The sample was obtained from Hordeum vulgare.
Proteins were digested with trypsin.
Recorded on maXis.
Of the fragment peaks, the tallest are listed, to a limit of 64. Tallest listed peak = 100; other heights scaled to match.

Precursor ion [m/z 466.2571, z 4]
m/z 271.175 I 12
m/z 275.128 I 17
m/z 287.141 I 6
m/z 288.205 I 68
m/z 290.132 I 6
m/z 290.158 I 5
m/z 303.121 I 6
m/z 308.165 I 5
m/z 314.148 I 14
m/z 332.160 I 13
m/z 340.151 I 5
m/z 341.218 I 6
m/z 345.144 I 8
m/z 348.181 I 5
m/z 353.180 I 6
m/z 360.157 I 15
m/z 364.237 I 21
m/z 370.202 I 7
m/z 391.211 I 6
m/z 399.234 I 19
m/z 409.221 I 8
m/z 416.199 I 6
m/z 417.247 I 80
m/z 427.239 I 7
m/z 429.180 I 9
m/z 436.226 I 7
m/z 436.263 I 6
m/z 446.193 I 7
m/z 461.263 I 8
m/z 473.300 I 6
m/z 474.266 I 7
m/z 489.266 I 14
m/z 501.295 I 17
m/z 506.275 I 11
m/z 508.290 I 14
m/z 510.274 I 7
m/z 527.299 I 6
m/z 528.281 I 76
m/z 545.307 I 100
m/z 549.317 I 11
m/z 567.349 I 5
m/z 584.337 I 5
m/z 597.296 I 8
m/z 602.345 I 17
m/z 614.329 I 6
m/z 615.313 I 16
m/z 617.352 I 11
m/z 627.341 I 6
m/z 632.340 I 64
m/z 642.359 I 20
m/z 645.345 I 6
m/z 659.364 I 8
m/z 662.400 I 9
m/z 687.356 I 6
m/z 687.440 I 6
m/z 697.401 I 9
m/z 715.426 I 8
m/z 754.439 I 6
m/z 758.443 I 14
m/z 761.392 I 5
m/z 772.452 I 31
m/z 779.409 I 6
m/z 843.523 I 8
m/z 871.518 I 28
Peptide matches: {"ILHHTIGVPDFSQELR": 0.99}
Modified residues: none; Molecular formula: C84H132N24O24; Calculated mass: 1860.9846 Da; Mass error: +7.9 ppm; Protein match: pyruvate decarboxylase (LOC123448899, F2DH57); Taxon: Hordeum vulgare; Measured neutral mass: 1860.999 Da; Order not shown by the fragments: I1-H3, P9-D10, L15-R16
Peaks accounted for: 271.175 = y2-NH3 | 275.128 = int HH | 288.205 = y2 | 345.144 = int SQE | 360.157 = int PDF | 364.237 = b3 | 399.234 = y3-H2O | 409.221 = int HTIG | 417.247 = y3 | 436.263 = b8 2+ | 473.300 = a4 | 501.295 = b4 | 527.299 = y4-H2O | 528.281 = y4-NH3 | 545.307 = y4 | 584.337 = b5-H2O | 602.345 = b5 | 614.329 = y5-H2O | 615.313 = y5-NH3 | 632.340 = y5 | 715.426 = b6 | 754.439 = b7-H2O | 761.392 = y6-H2O | 772.452 = b7 | 779.409 = y6 | 843.523 = a8 | 871.518 = b8